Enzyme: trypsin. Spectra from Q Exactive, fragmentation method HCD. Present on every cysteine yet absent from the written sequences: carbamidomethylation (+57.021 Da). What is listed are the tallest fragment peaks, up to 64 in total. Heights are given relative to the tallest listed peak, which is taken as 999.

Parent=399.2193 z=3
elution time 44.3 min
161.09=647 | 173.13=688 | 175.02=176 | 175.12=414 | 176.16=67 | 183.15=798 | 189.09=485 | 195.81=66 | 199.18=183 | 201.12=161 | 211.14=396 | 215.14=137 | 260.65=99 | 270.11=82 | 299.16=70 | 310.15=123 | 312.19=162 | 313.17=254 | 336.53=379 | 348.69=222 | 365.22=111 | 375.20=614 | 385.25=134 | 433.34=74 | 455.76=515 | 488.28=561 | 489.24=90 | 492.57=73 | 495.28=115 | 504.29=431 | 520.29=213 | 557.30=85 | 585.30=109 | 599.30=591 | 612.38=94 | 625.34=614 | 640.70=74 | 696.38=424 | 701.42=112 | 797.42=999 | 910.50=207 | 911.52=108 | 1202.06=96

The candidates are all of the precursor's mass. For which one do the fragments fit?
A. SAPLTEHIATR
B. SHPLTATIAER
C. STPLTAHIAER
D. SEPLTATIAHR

Option: C; peptide: STPLTAHIAER. Count of matched b and y ions: 2 for A, 3 for B, 12 for C and 2 for D.

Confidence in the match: 0.99
Assigned peaks:
a2	161.09
y1	175.12
int. PL-CO	183.15
b2	189.09
int. PL	211.14
int. LT	215.14
int. TAH	310.15
int. TPL	312.19
y5++	313.17
y9+++	336.53
y6++	348.69
y3	375.20
y8++	455.76
y4	488.28
y9-H2O++	495.28
y9++	504.29
int. PLTAH	520.29
y5	625.34
y6	696.38
y7	797.42
y8	910.50